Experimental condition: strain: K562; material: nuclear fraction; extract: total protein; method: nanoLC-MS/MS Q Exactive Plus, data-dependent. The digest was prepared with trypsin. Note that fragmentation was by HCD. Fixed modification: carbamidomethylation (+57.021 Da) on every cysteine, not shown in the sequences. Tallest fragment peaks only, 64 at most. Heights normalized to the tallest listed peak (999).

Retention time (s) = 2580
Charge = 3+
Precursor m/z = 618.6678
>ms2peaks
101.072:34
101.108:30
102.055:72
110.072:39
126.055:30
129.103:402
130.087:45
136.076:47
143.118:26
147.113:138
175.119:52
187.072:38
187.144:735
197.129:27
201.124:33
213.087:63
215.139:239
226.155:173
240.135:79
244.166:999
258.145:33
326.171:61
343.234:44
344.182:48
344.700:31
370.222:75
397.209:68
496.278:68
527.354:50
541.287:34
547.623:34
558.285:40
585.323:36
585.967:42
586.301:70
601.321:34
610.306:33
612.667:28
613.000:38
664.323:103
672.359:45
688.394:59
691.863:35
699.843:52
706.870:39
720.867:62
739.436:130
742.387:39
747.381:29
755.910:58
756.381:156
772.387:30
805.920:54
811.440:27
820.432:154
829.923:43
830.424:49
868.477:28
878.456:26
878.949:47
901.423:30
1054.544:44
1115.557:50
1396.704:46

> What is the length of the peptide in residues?
The peptide is 17 residues long.

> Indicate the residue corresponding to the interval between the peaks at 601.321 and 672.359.
Measured gap 71.038 versus residue mass 71.037: a match to alanine (A).

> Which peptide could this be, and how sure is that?
TLEKEAKGEEPDIAVPK (very strong, 99%)

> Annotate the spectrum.
244.166 (y2+) | 187.144 (a2+) | 129.103 (y1-H2O+) | 215.139 (b2+) | 226.155 (y2-H2O+) | 756.381 (b14++) | 820.432 (y15++) | 147.113 (y1+) | 739.436 (y7+) | 664.323 (b12++) | 240.135 (EK-H2O internal) | 370.222 (y7++) | 102.055 (immonium E) | 397.209 (PDIA internal) | 496.278 (PDIAV internal) | 213.087 (PD internal) | 720.867 (b13++) | 326.171 (b3-H2O+) | 755.910 (y14++) | 805.920 (b15++) | 527.354 (y5+) | 1115.557 (b10+) | 344.182 (b3+) | 130.087 (y1-NH3+) | 672.359 (b6+) | 1054.544 (y10+) | 343.234 (y3+) | 558.285 (b10++) | 613.000 (parent-H2O+++ isotope) | 187.072 (GE internal) | 691.863 (y13++) | 601.321 (b5+) | 258.145 (EK internal) | 101.108 (immonium K) | 747.381 (b14-H2O++) | 868.477 (y8+) | 612.667 (parent-H2O+++) | 197.129 (b2-H2O+)

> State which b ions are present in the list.
b2, b3, b5, b6, b10, b12, b13, b14 and b15.

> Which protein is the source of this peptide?
Coiled-coil domain-containing protein 137 (CCDC137, Q6PK04), residues 97 to 113.